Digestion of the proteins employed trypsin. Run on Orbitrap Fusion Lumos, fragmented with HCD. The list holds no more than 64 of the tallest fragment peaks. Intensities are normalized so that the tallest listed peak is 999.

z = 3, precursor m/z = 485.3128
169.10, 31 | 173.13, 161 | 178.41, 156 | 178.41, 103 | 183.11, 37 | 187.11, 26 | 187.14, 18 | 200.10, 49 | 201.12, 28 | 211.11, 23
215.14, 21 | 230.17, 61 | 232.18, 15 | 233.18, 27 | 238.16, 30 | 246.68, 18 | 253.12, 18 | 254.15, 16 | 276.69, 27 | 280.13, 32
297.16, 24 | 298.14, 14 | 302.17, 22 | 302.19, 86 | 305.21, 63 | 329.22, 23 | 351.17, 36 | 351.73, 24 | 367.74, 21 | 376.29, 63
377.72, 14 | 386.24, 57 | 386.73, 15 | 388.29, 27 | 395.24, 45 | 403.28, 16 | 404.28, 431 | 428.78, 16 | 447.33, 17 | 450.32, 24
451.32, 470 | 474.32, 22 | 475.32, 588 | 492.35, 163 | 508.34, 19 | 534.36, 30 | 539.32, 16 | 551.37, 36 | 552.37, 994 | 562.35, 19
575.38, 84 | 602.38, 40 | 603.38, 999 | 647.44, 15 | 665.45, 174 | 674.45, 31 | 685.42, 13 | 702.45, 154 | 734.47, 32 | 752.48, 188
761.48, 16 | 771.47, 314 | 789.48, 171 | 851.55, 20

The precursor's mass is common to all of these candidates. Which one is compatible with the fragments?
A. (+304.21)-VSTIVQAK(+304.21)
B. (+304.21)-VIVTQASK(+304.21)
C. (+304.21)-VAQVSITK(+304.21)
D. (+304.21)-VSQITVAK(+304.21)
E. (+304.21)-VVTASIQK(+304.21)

Option: C; peptide: (+304.21)-VAQVSITK(+304.21).

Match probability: 0.99
Matched peaks:
169.10 int. VS-H2O
173.13 int. SI-CO
183.11 int. SI-H2O
187.11 int. VS
187.14 int. IT-CO
200.10 int. AQ
201.12 int. SI
215.14 int. IT
276.69 y2^2+
302.17 int. SIT
305.21 intact tag
367.74 y4-H2O^2+
376.29 a1
404.28 b1
447.33 a2
451.32 y1
475.32 b2
534.36 y2-H2O
552.37 y2
575.38 a3
603.38 b3
647.44 y3-H2O
665.45 y3
674.45 a4
685.42 b4-NH3
702.45 b4
734.47 y4-H2O
752.48 y4
761.48 a5
771.47 b5-H2O
789.48 b5
851.55 y5